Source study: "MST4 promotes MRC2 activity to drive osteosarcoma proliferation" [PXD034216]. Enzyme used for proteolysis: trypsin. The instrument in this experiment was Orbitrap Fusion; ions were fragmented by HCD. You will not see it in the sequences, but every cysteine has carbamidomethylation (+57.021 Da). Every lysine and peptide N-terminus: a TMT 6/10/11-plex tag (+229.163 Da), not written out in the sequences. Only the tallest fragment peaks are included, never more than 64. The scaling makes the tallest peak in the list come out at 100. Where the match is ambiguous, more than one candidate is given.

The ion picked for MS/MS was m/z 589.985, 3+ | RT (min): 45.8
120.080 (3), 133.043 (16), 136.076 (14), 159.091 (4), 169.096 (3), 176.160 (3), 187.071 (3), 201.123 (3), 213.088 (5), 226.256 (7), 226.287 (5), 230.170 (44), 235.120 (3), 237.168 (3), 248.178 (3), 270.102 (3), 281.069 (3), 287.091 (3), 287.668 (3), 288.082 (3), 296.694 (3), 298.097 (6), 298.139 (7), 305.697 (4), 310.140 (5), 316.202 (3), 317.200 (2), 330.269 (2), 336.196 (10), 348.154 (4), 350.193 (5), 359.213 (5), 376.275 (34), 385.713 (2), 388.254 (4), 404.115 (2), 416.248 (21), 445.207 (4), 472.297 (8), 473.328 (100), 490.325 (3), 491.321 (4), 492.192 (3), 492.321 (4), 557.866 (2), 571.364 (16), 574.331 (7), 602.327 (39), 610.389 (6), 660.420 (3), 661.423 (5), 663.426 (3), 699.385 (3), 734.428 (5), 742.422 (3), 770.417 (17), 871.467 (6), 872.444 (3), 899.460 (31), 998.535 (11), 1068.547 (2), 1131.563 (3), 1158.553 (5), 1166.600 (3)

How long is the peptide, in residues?
Peptide length = 10 residues.

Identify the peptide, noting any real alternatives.
WWPAEVCHPK
Chance of being right: 0.99

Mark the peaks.
y2 at 473.328, cleaved tag at 230.170, b2 at 602.327, y1 at 376.275, b5 at 899.460, b1 at 416.248, b4 at 770.417, Imm-C(cam) at 133.043, b6 at 998.535, a2 at 574.331, int. PAE at 298.139, a5 at 871.467, int. CH at 298.097, y3 at 610.389, b7 at 1158.553, Imm-W at 159.091, a1 at 388.254, y3^2 at 305.697, y2^2 at 237.168, b3 at 699.385, int. PA at 169.096, int. CH-28 at 270.102, a4 at 742.422, int. HP at 235.120, y4^2 at 385.713

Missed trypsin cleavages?
None.